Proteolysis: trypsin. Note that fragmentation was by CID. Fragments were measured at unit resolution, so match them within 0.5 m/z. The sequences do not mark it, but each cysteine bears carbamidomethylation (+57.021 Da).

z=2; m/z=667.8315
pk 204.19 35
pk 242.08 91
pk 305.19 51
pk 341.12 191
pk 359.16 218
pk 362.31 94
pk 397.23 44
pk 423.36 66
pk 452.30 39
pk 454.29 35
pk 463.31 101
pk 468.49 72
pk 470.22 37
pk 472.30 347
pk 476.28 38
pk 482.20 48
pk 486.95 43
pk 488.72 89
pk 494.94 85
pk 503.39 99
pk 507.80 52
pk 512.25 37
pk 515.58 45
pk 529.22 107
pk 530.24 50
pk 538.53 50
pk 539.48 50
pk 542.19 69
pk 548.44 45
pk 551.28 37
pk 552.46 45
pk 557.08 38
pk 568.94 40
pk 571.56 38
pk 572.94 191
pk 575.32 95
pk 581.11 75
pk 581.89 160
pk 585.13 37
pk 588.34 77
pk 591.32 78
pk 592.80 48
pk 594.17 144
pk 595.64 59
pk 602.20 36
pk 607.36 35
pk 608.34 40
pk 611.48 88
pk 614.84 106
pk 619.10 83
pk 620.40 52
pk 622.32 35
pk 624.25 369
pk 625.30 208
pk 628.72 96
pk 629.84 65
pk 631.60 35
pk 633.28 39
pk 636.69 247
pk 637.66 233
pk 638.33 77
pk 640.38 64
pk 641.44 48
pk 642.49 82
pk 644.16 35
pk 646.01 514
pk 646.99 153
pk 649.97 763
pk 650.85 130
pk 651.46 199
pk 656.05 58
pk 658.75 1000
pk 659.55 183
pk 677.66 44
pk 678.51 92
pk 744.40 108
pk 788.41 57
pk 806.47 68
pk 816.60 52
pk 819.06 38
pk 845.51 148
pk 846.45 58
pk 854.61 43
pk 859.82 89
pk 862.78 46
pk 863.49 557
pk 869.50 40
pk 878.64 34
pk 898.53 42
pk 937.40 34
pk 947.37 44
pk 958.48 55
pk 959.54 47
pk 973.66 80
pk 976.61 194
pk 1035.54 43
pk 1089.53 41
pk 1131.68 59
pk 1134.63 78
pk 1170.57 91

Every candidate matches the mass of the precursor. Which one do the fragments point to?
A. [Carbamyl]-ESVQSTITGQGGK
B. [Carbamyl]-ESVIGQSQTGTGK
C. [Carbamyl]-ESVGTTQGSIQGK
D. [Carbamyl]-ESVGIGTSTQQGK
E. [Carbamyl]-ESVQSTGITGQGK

[Carbamyl]-ESVIGQSQTGTGK, listed as B. b and y ions matched: 9 for A, 18 for B, 7 for C, 9 for D and 9 for E.

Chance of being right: 0.85
Interpreted peaks: 658.75 precursor-H2O++, 863.49 y9+, 472.30 b4+, 359.16 b3+, 976.61 y10+, 341.12 b3-H2O+, 581.89 y12++, 845.51 y9-H2O+, 744.40 b7+, 529.22 b5+, 463.31 y5+, 362.31 y4+, 678.51 y7+, 1170.57 b12-H2O+, 242.08 b2-H2O+, 488.72 y10++, 591.32 y6+, 806.47 y8+, 640.38 b6-NH3+, 1131.68 b11+, 788.41 y8-H2O+, 958.48 y10-H2O+, 305.19 y3+, 530.24 b5+ M+1, 204.19 y2+, 454.29 b4-H2O+